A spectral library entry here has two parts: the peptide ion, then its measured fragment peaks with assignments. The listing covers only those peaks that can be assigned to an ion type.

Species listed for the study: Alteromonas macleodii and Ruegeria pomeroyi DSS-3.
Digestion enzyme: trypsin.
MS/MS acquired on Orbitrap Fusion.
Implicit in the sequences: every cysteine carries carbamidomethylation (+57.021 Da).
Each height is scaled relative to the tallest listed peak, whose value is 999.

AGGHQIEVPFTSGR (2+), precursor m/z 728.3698
1133.593 (560) y10;
1116.571 (224) y10-NH3;
1115.582 (97) y10-H2O;
1005.536 (803) y9;
892.451 (766) y8;
874.440 (57) y8-H2O;
792.399 (211) b8;
774.387 (28) b8-H2O;
763.408 (380) y7;
719.859 (234) precursor-NH3^2;
719.366 (84) precursor-H2O^2;
693.331 (246) b7;
676.305 (43) b7-NH3;
675.319 (34) b7-H2O;
664.340 (999) y6;
647.316 (154) y6-NH3;
635.830 (133) y11^2;
567.289 (47) y5;
564.288 (279) b6;
547.262 (41) b6-NH3;
546.278 (36) b6-H2O;
536.295 (99) a6;
508.249 (28) internal-HQIE;
451.204 (687) b5;
434.176 (57) b5-NH3;
433.195 (77) b5-H2O;
423.209 (62) a5;
420.219 (58) y4;
403.194 (32) y4-NH3;
380.166 (64) internal-GGHQ;
346.177 (42) internal-PFT;
323.146 (670) b4;
319.173 (73) y3;
295.151 (581) a4;
266.124 (133) internal-HQ;
252.109 (39) internal-GGH;
245.128 (30) internal-PF;
232.140 (38) y2;
195.088 (92) internal-GH;
175.119 (120) y1;
167.092 (109) internal-GH-CO;
158.092 (35) a3
Probability: 0.99

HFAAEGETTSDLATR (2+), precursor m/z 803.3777
1468.690 (336) y14;
1321.622 (919) y13;
1303.604 (48) y13-H2O;
1250.586 (361) y12;
1179.549 (213) y11;
1161.534 (30) y11-H2O;
1146.468 (42) b11;
1050.505 (336) y10;
993.483 (56) y9;
864.440 (122) y8;
794.373 (110) precursor-H2O^2;
763.394 (67) y7;
742.310 (30) b7;
662.346 (39) y6;
575.310 (28) y5;
556.251 (125) b5;
528.255 (33) a5;
460.288 (332) y4;
427.209 (125) b4;
356.171 (167) b3;
347.204 (39) y3;
338.161 (416) b3-H2O;
290.149 (30) internal-FAA;
285.134 (999) b2;
257.139 (719) a2;
219.113 (57) internal-FA;
191.117 (29) internal-FA-CO;
185.128 (78) internal-LA;
175.119 (154) y1
Probability: 0.99

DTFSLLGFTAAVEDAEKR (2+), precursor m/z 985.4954
1519.807 (60) y14;
1406.731 (487) y13;
1293.643 (999) y12;
1236.617 (298) y11;
1089.550 (334) y10;
988.499 (270) y9;
964.478 (55) b9-H2O;
917.457 (179) y8;
846.437 (150) y7;
747.367 (58) y6;
703.868 (72) y13^2;
618.326 (51) y5;
546.255 (299) b5-H2O;
503.292 (229) y4;
451.183 (241) b4;
433.174 (383) b4-H2O;
364.150 (75) b3;
346.139 (141) b3-H2O;
303.214 (90) y2;
300.156 (75) internal-AVE;
245.077 (52) internal-ED;
217.082 (131) b2;
201.124 (143) internal-SL;
175.119 (305) y1
Probability: 0.99

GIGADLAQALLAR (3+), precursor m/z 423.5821
742.462 (604) y7;
671.418 (542) y6;
654.395 (267) y6-NH3;
543.362 (999) y5;
527.277 (89) b6;
472.327 (490) y4;
428.212 (69) internal-DLAQ;
414.196 (86) b5;
396.186 (80) b5-H2O;
359.239 (659) y3;
357.175 (116) internal-IGAD;
342.214 (74) y3-NH3;
271.142 (57) internal-AQA;
246.157 (368) y2;
244.093 (613) internal-GAD;
200.102 (71) internal-AQ;
185.128 (203) internal-LA;
175.119 (642) y1;
171.113 (397) b2;
158.092 (94) y1-NH3;
157.133 (79) internal-LA-CO
Probability: 0.99